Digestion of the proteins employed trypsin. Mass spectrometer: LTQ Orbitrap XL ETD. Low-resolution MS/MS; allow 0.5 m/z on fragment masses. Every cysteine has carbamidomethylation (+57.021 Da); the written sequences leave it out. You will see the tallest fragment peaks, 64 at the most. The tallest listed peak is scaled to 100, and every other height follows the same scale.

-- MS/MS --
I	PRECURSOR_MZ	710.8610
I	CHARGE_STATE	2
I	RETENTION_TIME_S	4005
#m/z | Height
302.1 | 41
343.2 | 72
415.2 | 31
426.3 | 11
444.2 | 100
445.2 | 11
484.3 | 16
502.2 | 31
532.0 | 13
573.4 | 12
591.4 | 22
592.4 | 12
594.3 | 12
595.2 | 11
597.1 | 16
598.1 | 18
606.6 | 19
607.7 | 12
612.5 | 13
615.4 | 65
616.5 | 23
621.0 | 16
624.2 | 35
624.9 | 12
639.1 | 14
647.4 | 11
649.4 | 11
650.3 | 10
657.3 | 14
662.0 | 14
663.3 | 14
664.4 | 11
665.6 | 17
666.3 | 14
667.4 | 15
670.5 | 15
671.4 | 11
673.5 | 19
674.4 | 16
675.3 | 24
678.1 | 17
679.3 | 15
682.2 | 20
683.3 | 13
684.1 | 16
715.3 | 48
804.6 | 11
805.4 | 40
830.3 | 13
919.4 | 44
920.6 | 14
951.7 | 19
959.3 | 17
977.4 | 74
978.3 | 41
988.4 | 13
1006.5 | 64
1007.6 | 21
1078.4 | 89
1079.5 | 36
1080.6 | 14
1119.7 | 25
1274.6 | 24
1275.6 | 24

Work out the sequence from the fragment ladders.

The precursor ion at m/z 710.8610 carries charge 2+, so its neutral mass is 1419.707 Da.

We read the y series from the C-terminus, starting from water plus a proton (19.018):
y ion 343.2: +324.2 = residues not identified by this step
y ion 444.2: +101.0 = T
y ion 591.4: +147.2 = F
y ion 805.4: +214.0 = a gap consistent with D + V, or L/I + T
y ion 919.4: +114.0 = N
y ion 1006.5: +87.1 = S
y ion 1119.7: +113.2 = L/I
MH+ - last y ion: 301.0 = a gap consistent with D + W

We read the b series from the N-terminus, starting from a proton (1.007):
b2 302.1: +301.1 = a gap consistent with D + W
b3 415.2: +113.1 = L/I
b4 502.2: +87.0 = S
b6 715.3: +213.1 = a gap consistent with G + R, or N + V
b7 830.3: +115.0 = D
b8 977.4: +147.1 = F
b9 1078.4: +101.0 = T
b11 1274.6: +196.2 = a gap consistent with P + V
What remains between the final b ion and the whole peptide (MH+, less water)? 128.1 = K/Q

From b 715.3, y 805.4 and the neutral mass: 99.0 = V

That gives <301.1>LSNVDFT<196.2>(K/Q); these steps do not settle the rest. Each L may be isoleucine.

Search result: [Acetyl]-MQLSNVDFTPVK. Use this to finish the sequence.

Gap 301.1 -> [Acetyl]-MQ (301.110)
Gap 196.2 -> PV (196.121)
Calculated mass 1419.707 Da; observed 1419.707 Da.

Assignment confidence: 99%
Peak identities:
| m/z | ion |
|---|---|
| 444.2 | y4 |
| 1078.4 | b9 |
| 977.4 | b8 |
| 343.2 | y3 |
| 1006.5 | y9 |
| 715.3 | b6 |
| 919.4 | y8 |
| 302.1 | b2 |
| 978.3 | b8+i |
| 805.4 | y7 |
| 1079.5 | b9+i |
| 624.2 | y11²⁺ |
| 502.2 | b4 |
| 415.2 | b3 |
| 1119.7 | y10 |
| 1274.6 | b11 |
| 1275.6 | b11+i |
| 591.4 | y5 |
| 1007.6 | y9+i |
| 484.3 | b4-H2O |
| 920.6 | y8+i |
| 830.3 | b7 |
| 988.4 | y9-H2O |
| 445.2 | y4+i |